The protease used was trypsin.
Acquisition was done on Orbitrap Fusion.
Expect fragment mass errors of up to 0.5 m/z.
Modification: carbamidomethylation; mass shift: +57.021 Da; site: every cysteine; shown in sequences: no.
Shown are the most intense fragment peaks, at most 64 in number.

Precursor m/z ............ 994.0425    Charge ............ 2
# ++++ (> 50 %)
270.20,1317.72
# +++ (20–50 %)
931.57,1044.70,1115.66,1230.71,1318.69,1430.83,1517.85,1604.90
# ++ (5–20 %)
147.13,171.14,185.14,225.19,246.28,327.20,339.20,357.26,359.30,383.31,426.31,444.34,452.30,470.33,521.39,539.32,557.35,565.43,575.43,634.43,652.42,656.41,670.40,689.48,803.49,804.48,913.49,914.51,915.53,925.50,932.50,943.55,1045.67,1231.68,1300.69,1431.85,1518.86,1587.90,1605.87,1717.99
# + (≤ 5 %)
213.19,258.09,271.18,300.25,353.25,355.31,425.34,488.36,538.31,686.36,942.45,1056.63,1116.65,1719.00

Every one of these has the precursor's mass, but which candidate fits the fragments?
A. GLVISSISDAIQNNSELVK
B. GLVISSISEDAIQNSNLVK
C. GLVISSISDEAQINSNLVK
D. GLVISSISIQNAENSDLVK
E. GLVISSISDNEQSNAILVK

The peptide is GLVISSISDAIQNNSELVK (A). Looking at matched b and y ions, we get 24 for A, 16 for B, 17 for C, 16 for D and 16 for E.

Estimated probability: 0.99
Interpreted peaks: [(147.13, "y1"), (246.28, "y2"), (359.30, "y3"), (488.36, "y4"), (575.43, "y5"), (689.48, "y6"), (803.49, "y7"), (931.57, "y8"), (1044.70, "y9"), (1115.66, "y10"), (1230.71, "y11"), (1317.72, "y12"), (1430.83, "y13"), (1517.85, "y14"), (1604.90, "y15"), (1717.99, "y16"), (171.14, "b2"), (270.20, "b3"), (383.31, "b4"), (470.33, "b5"), (557.35, "b6"), (670.40, "b7"), (943.55, "b10"), (1056.63, "b11"), (913.49, "y8-H2O"), (914.51, "y8-NH3"), (1300.69, "y12-NH3"), (1587.90, "y15-NH3"), (452.30, "b5-H2O"), (539.32, "b6-H2O"), (652.42, "b7-H2O"), (925.50, "b10-H2O"), (355.31, "a4"), (804.48, "y7 isotope"), (932.50, "y8 isotope"), (1045.67, "y9 isotope"), (1116.65, "y10 isotope"), (1231.68, "y11 isotope"), (1318.69, "y12 isotope"), (1431.85, "y13 isotope"), (1518.86, "y14 isotope"), (1605.87, "y15 isotope"), (1719.00, "y16 isotope")]